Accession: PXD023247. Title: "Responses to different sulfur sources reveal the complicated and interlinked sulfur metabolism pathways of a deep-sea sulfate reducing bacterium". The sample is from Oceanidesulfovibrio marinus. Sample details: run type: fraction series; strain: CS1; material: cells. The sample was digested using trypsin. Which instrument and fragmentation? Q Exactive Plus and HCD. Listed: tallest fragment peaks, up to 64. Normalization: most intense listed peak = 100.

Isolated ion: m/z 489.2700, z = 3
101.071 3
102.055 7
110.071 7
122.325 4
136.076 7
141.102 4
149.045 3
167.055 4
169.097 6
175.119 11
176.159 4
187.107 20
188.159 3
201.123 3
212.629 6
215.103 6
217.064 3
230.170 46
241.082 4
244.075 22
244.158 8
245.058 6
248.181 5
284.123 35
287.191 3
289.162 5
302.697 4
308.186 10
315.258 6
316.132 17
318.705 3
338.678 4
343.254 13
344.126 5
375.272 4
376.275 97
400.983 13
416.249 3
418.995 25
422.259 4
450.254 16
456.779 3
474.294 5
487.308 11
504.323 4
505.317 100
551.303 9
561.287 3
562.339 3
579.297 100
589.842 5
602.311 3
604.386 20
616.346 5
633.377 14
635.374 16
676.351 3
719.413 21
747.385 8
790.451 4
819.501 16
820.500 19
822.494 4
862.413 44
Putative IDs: {"[+229.1629]-GYEPADVEK[+229.1629]": "99%"}
Modified residues: a TMT 6/10/11-plex tag on the N-terminus and a TMT 6/10/11-plex tag on K9 | Molecular formula: C60[13C]8H106N12[15N]2O21 | Calculated mass: 1464.7866 Da | Backbone bonds with an ion: 8 of 8 | Protein: Valine--tRNA ligase (valS, A0ABX6NJ08) | Location: 9-17 | Organism: Oceanidesulfovibrio marinus | Neutral mass: 1464.788 Da | Order taken from the database: none
Assigned peaks: 102.06 = E immonium, 136.08 = Y immonium, 141.10 = internal-PA-CO, 169.10 = internal-PA, 187.11 = internal-DV-CO, 215.10 = internal-DV, 230.17 = tag ion, 244.16 = y2-H2O++, 284.12 = internal-PAD, 287.19 = b1+, 302.70 = y3++, 376.28 = y1+, 422.26 = a2+, 450.25 = b2+, 487.31 = y2-H2O+, 505.32 = y2+, 551.30 = a3+, 561.29 = b3-H2O+, 579.30 = b3+, 604.39 = y3+, 676.35 = b4+, 719.41 = y4+, 747.39 = b5+, 790.45 = y5+, 862.41 = b6+